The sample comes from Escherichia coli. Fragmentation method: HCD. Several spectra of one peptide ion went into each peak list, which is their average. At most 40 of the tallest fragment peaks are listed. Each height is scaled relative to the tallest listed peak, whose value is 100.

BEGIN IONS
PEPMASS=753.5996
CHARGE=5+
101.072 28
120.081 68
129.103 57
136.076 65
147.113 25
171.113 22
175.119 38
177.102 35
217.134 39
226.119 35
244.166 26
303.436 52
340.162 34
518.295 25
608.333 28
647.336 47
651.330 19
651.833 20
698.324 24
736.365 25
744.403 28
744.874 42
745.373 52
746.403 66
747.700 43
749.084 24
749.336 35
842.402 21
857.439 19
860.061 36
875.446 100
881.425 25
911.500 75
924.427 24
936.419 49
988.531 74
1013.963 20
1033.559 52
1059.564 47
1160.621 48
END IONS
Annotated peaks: 175.119: y1; 518.295: y4; 647.336: y5; 746.403: y6; 875.446: y7; 988.531: y8; 1059.564: y9; 1160.621: y10; 911.500: b17^2; 1033.559: b19^2; 857.439: y7-18; 226.119: b2-17; 171.113: int. VA; 340.162: int. PQN; 101.072: Q immonium; 120.081: F immonium
Possible identities:
- NKKPVVALESTIISHGM[Oxidation]PFPQNAQTAIEVEETIR, probability 0.90
PTMs: oxidation on M17
Intensity explained: 49%
Protein's organism: Escherichia coli
Residues the ladder does not order: N1-M17, P18-F19, P20-Q24, E31-I33